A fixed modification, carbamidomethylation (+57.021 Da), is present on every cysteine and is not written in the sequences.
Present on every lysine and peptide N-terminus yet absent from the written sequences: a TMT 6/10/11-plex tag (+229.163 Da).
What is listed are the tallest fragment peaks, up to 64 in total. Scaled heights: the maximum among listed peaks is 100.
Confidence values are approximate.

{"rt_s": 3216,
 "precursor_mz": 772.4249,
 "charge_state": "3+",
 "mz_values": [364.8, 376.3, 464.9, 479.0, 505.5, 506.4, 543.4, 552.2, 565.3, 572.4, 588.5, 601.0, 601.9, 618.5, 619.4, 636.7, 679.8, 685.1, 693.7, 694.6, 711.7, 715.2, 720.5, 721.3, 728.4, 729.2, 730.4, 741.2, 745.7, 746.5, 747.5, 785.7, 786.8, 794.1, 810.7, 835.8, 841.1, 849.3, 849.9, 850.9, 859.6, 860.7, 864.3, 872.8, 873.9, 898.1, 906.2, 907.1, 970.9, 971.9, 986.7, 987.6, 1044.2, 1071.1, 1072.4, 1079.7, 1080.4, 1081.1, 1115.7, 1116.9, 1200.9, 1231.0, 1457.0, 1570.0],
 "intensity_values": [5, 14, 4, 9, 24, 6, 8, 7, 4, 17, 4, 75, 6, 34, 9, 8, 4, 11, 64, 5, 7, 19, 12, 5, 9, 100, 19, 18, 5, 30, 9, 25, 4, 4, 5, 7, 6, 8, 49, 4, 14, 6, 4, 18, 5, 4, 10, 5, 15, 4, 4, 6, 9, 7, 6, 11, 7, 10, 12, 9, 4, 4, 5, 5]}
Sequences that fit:
  NLDRVEEDANAIQLEK 99%
Modified residues: only the fixed ones | Monoisotopic mass: 2314.2534 Da | Mass error: -0.2 ppm | Explained intensity: 68% | Backbone bonds with an ion: 12 of 15 | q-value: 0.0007 | Protein match: Uncharacterized protein (PECAL_2P19200, A0A8J2WWP8) | Order taken from the database: L2-D3, R4-E6
Fragment matches:
- y1, 376.3
- b6(2+), 479.0
- y2, 505.5
- y2 M+1, 506.4
- b7(2+), 543.4
- b3, 572.4
- b8(2+), 601.0
- y3, 618.5
- y3 M+1, 619.4
- b9(2+), 636.7
- b10(2+), 693.7
- b4 or y4-H2O, 728.4
- b11(2+), 729.2
- y4, 746.5
- y4 M+1, 747.5
- b12(2+) or y12-H2O(2+), 785.7
- b13(2+), 849.9
- y5, 859.6
- y5 M+1, 860.7
- y13(2+), 872.8
- b14(2+), 906.2
- b15(2+), 970.9
- y15(2+), 986.7
- y8, 1115.7
- b12, 1570.0

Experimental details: The sample was taken from Pelagomonas calceolata. Recorded for this sample: strain: CCMP1756; material: cells; medium: Aquil synthetic seawater; mixed conditions: iron replete, deplete and resupply at high and low light, day and night, plus pooled reference; fraction: 3. Proteolysis was carried out with trypsin. Instrument: LTQ Orbitrap Velos; fragmentation: CID. Expect fragment mass errors of up to 0.5 m/z.